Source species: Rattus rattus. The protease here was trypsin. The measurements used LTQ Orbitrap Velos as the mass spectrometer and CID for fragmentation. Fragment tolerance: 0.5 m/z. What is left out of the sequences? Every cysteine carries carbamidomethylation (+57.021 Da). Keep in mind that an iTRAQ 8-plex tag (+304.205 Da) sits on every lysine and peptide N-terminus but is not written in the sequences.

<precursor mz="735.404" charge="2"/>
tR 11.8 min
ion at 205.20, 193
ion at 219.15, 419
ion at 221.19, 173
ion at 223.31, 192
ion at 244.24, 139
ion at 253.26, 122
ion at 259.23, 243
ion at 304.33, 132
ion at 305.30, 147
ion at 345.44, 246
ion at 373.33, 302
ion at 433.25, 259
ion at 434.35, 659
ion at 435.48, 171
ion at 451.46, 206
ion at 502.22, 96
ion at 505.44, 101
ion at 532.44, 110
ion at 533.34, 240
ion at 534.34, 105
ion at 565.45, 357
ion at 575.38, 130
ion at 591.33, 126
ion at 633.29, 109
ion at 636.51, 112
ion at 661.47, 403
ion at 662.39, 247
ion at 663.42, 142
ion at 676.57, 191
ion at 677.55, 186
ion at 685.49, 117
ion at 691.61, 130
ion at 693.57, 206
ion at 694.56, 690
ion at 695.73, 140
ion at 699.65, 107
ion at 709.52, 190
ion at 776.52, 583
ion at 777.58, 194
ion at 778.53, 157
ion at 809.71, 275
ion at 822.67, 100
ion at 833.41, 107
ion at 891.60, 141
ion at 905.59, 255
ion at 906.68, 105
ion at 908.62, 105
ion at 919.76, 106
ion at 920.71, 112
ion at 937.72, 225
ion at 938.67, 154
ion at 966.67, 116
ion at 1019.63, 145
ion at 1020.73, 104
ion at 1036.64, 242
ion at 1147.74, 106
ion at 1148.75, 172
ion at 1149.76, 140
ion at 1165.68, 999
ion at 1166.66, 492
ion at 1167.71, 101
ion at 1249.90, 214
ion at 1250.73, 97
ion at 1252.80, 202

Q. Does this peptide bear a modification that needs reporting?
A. None.

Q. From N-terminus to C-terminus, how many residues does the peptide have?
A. Residues: 7.

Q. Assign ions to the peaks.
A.
| m/z | ion |
|---|---|
| 451.46 | y1 +K |
| 565.45 | y2 +N |
| 694.56 | y3 +E |
| 937.72 | y5 +QD |
| 1036.64 | y6 +V |
| 434.35 | b1 +E |
| 533.34 | b2 +V |
| 661.47 | b3 +Q |
| 776.52 | b4 +D |
| 905.59 | b5 +E |
| 1019.63 | b6 +N |
| 505.44 | a2 |
| 435.48 | b1 M+1 |
| 534.34 | b2 M+1 |
| 695.73 | y3 M+1 |
| 777.58 | b4 M+1 |
| 906.68 | b5 M+1 |
| 938.67 | y5 M+1 |
| 1020.73 | b6 M+1 |

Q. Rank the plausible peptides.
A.
1. EVQDENK (confidence 0.99)

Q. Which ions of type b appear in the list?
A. b1, b2, b3, b4, b5 and b6.

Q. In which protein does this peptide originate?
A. Kinectin 1 (Ktn1, A0A8I6A4W2, Rattus norvegicus), residues 940 to 946.

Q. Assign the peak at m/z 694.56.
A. m/z 694.56 is labelled y3, which refers to the last 3 residues (ENK), charge 1+.